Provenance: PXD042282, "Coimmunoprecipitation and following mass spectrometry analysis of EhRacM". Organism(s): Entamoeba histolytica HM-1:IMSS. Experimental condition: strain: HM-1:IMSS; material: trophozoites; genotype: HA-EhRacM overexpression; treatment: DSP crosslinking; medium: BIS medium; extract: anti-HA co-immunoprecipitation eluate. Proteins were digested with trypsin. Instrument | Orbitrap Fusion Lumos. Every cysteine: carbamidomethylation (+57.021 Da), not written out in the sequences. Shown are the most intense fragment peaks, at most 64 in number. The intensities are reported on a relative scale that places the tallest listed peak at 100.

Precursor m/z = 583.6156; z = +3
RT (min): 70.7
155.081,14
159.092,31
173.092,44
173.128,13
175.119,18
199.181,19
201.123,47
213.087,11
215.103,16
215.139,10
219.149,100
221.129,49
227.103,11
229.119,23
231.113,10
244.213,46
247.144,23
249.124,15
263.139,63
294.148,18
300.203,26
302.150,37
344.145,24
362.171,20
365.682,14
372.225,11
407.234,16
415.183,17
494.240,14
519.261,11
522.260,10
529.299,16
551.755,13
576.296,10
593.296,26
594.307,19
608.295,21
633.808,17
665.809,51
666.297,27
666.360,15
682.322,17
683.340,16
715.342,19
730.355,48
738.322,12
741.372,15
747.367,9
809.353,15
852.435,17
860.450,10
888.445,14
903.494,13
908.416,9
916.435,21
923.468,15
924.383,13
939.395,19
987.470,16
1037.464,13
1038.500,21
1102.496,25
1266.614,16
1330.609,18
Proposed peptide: ATFVDLDAWHADLM(+15.99)K
Confidence: 99%
Could also be: none in contention
PTMs: oxidation on M14
Chemical formula: C79H117N19O24S
Mass error: +0.6 ppm
Explained intensity: 47%
Backbone bonds with an ion: 12 of 14
Taxon: Entamoeba histolytica
Neutral mass: 1747.825 Da
Assigned peaks: 155.081 (b2-H2O), 159.092 (imm. W), 173.092 (b2), 294.148 (y2), 302.150 (b3-H2O), 344.145 (int. DLD), 362.171 (int. FVD), 365.682 (y6^2+), 407.234 (y3), 415.183 (int. DLDA), 494.240 (y8^2+), 522.260 (y4), 529.299 (y5-CH4SO), 551.755 (y9^2+), 576.296 (y10-CH4SO^2+), 593.296 (y5), 608.295 (y10^2+), 633.808 (y11-CH4SO^2+), 665.809 (y11^2+), 666.360 (y6-CH4SO), 683.340 (y12-CH4SO^2+), 715.342 (y12^2+), 730.355 (y6), 852.435 (y7-CH4SO), 916.435 (y7), 923.468 (y8-CH4SO), 987.470 (y8), 1038.500 (y9-CH4SO), 1102.496 (y9), 1266.614 (y11-CH4SO), 1330.609 (y11)